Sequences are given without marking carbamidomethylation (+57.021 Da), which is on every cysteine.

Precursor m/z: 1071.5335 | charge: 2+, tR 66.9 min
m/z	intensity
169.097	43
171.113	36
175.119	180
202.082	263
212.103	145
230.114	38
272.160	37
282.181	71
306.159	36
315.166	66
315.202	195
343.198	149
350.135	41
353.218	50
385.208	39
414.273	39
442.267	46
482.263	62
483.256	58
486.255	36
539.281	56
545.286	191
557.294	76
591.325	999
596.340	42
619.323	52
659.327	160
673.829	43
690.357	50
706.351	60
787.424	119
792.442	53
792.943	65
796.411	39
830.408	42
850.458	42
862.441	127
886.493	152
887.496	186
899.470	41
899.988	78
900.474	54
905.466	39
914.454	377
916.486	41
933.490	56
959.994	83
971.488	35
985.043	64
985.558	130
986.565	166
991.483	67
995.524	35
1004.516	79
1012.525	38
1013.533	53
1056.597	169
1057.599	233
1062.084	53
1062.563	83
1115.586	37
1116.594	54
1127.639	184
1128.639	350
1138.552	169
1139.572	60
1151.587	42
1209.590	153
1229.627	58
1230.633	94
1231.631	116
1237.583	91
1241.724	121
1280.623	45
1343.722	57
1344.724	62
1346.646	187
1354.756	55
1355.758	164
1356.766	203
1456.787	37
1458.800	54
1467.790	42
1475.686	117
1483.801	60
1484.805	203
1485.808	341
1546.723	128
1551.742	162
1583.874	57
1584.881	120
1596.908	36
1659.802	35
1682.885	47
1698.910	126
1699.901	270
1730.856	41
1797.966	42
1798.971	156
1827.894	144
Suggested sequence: SNIPALAEHAFEGVDPTFAR (confidence 99%)
Modifications: none
Formula: C96H144N26O30
Intensity explained: 37%
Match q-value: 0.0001
Measured neutral mass: 2141.052 Da
Labelled peaks:
591.325  y5
914.454  y17++
202.082  b2
1346.646  y12
175.119  y1
1138.552  y10
1551.742  b15
1209.590  y11
1827.894  y17
1546.723  y14
862.441  y8
1475.686  y13
1004.516  b10
282.181  internal-IPA
991.483  y9
315.166  b3
482.263  internal-PALAE
706.351  y6
483.256  b5
619.323  internal-PALAEH
353.218  internal-PALA
1280.623  b12
673.829  y12++
830.408  y15++
1151.587  b11
596.340  b6
1730.856  y16
385.208  internal-ALAE
1659.802  y15

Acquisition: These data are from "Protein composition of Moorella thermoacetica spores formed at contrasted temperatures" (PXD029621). Species: Moorella thermoacetica ATCC 39073. The digest was prepared with trypsin. For these measurements the instrument was Exactive Plus and fragmentation was done by HCD.